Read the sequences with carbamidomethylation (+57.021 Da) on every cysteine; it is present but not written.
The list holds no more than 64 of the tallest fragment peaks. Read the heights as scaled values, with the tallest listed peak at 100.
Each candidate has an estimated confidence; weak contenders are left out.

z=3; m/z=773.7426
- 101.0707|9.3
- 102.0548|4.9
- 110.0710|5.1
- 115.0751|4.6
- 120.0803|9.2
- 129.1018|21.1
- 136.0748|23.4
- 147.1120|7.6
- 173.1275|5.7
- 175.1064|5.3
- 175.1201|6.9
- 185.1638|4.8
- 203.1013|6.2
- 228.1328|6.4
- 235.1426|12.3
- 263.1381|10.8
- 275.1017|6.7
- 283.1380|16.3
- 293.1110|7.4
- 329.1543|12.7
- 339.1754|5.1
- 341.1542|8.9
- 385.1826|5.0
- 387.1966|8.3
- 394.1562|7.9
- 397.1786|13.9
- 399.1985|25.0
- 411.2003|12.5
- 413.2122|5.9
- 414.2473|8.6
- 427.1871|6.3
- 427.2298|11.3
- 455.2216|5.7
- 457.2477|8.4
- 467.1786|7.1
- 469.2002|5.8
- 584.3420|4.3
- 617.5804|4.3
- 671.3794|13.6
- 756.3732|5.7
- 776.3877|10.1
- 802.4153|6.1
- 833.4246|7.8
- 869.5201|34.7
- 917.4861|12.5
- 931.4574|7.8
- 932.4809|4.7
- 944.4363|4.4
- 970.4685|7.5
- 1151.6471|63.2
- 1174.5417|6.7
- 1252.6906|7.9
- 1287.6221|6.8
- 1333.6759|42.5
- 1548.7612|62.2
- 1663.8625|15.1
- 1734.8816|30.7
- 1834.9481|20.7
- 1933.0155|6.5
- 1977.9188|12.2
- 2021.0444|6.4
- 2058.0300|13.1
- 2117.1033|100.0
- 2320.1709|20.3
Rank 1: TTPSVVAFTADGERLVGM(ox)PAKR
Conf.: 90%
Runners-up: none found
Molecular formula: C100H167N29O32S; Calculated mass: 2318.2053 Da; Backbone bonds with an ion: 6 of 21; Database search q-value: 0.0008
Peak identities:
Imm-E	102.0548
Imm-F	120.0803
a2	175.1064
y1	175.1201
b2	203.1013
y17++	917.4861
y15	1663.8625
y16	1734.8816
y18	1933.0155
y20	2117.1033

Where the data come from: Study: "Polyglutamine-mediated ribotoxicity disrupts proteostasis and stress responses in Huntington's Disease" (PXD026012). Species in the dataset: Homo sapiens and Mus musculus. enzyme=trypsin. Multiply charged fragments may be listed at their singly charged m/z, since the data were charge-deconvoluted.